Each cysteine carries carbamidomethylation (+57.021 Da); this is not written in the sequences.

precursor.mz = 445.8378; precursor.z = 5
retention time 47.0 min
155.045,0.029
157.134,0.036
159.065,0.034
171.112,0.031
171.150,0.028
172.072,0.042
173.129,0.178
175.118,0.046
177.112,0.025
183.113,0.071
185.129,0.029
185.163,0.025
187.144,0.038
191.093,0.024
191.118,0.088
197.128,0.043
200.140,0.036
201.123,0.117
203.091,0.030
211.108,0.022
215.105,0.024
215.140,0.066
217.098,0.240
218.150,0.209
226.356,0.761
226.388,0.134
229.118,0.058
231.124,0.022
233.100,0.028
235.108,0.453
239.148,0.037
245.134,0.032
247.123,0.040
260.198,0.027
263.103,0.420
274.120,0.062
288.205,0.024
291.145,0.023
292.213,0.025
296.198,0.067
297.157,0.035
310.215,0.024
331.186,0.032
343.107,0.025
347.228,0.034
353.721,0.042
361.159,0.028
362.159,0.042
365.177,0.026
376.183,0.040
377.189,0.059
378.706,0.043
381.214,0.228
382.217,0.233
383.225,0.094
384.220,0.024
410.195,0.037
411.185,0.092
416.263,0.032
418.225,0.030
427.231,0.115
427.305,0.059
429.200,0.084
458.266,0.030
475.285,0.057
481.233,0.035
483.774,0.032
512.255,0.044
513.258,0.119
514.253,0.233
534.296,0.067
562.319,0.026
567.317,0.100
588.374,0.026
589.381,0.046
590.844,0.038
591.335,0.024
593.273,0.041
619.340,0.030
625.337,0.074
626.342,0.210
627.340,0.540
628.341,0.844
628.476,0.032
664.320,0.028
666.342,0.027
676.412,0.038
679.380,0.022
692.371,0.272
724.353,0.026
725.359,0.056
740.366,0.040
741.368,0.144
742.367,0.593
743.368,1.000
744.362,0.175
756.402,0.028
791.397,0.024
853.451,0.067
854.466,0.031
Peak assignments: 175.118 = y1 +R | 288.205 = y2 +L | 562.319 = y4 +HH | 619.340 = y5 +G | 756.402 = y6 +H | 378.706 = y6++ | 853.451 = y7 +P | 427.231 = y7++ | 483.774 = y8++ +L | 534.296 = y9++ +T | 590.844 = y10++ +L | 172.072 = b2 +GN | 155.045 = b2-NH3 | 343.107 = b4-NH3
Best match: GNMGVSSGLELLTLPHGHHLR (probable)
Elemental formula: C96H157N31O28S
Theoretical neutral mass: 2224.1535 Da
Share of listed intensity explained: 6%
Backbone bonds with an ion: 10 of 20
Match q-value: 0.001
Species: Homo sapiens
Order not fixed by the main ion series: G1-N2, M3-L11

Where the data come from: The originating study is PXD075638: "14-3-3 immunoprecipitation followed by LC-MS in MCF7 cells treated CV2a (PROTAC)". This sample is of Homo sapiens origin. Pan-14-3-3 antibody immunoprecipitation from 1 mg lysate on protein A/G magnetic beads, on-bead trypsin digestion, C18 desalting; nanoLC C18 50 cm, 68 min gradient, Orbitrap Exploris 480, DDA HCD positive mode. The proteins had been digested by trypsin. Acquisition details: instrument Orbitrap Exploris 480, fragmentation HCD.